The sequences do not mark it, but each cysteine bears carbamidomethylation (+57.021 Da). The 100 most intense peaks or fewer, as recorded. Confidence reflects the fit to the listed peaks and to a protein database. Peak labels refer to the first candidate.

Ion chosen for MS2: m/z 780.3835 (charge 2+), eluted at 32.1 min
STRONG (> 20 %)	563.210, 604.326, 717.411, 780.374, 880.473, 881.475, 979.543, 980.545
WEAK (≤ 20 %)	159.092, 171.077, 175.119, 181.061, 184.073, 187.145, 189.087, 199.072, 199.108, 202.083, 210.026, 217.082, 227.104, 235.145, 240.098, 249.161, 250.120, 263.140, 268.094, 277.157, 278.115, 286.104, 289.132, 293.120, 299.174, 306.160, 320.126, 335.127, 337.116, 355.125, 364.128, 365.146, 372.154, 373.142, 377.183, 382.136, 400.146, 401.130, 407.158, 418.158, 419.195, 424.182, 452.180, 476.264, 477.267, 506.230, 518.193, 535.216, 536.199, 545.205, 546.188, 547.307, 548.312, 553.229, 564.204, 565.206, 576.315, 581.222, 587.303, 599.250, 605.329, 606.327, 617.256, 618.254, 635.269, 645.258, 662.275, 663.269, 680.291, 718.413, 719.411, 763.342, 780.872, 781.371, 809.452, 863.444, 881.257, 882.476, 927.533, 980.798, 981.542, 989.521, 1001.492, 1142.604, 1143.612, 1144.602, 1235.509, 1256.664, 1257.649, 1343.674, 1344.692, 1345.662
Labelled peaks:
- y1, 175.119
- y2, 306.160
- y4, 476.264
- y5, 547.307
- y6, 604.326
- y7, 717.411
- y8, 880.473
- y9, 979.543
- y10, 1142.604
- y12, 1343.674
- b2, 217.082
- b4, 418.158
- b5, 581.222
- b6, 680.291
- y2-NH3, 289.132
- y6-NH3, 587.303
- y8-NH3, 863.444
- b2-H2O, 199.072
- b3-H2O, 286.104
- b4-H2O, 400.146
- b4-NH3, 401.130
- b5-H2O, 563.210
- b6-H2O, 662.275
- b6-NH3, 663.269
- a2, 189.087
- a5, 553.229
- SN-H2O internal, 184.073
- SN internal, 202.083
- YV-CO internal, 235.145
- YL-CO internal, 249.161
- NY-CO internal, 250.120
- YV internal, 263.140
- YL internal, 277.157
- NY internal, 278.115
- LGAG internal, 299.174
- SNY internal, 365.146
- NYV internal, 377.183
- SSNY internal, 452.180
- y4 isotope, 477.267
- y5 isotope, 548.312
- y6 isotope, 605.329
- y6 2nd isotope, 606.327
- y7 isotope, 718.413
- y7 2nd isotope, 719.411
- y8 isotope, 881.475
- y8 2nd isotope, 882.476
- y9 isotope, 980.545
- y9 2nd isotope, 981.542
- y10 isotope, 1143.612
Top hit: ESSNYVYLGAGIMR, probability 99%
PTMs: none; Elemental formula: C68H106N18O22S; Error: +4.8 ppm; Matched intensity: 74%; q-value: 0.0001; Stretches of unproven order: E1-S2, S3-N4, G11-I12

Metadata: Experimental condition: organism: Plasmodium falciparum; strain: NF54; extract: streptavidin pull-down of biotinylated proteins; method: nanoLC-MS/MS Orbitrap Exploris 480 DDA positive mode. Protease used: trypsin. Fragmentation type: HCD.